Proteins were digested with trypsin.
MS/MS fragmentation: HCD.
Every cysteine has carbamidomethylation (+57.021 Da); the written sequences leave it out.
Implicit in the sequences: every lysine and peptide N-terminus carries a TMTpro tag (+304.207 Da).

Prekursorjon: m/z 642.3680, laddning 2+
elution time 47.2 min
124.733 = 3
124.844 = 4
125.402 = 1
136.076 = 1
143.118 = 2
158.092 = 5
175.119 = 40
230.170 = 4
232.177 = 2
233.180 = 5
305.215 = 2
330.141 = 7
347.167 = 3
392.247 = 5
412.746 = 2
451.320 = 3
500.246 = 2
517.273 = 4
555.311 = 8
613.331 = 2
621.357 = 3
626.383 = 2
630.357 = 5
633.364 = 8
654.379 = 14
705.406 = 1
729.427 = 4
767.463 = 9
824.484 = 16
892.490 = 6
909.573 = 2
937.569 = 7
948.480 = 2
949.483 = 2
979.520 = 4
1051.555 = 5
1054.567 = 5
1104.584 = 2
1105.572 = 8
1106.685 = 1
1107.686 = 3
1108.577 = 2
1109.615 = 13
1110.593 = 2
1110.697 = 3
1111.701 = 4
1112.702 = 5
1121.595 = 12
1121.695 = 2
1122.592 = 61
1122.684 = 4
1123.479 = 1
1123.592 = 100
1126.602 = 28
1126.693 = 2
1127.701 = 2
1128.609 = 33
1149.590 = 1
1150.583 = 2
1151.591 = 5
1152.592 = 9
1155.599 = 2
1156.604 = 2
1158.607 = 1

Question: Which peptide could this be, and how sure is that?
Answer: SYVLGIGDR
How sure: near certain

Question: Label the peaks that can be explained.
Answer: y1 = 175.12, y3 = 347.17, y5 = 517.27, y6 = 630.36, y7 = 729.43, y8 = 892.49, b1 = 392.25, b2 = 555.31, b3 = 654.38, b4 = 767.46, b5 = 824.48, b6 = 937.57, b8 = 1109.62, y1-17 = 158.09, y3-17 = 330.14, y5-17 = 500.25, y6-17 = 613.33, a3 = 626.38, a6 = 909.57, p-18^2 = 633.36, immonium Y = 136.08, cleaved tag = 305.22

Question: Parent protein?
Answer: Phosphatidylinositol 4,5-bisphosphate 3-kinase catalytic subunit beta isoform (Pik3cb, Q8BTI9), residues 906 to 914.

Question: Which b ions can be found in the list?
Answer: b1, b2, b3, b4, b5, b6 and b8.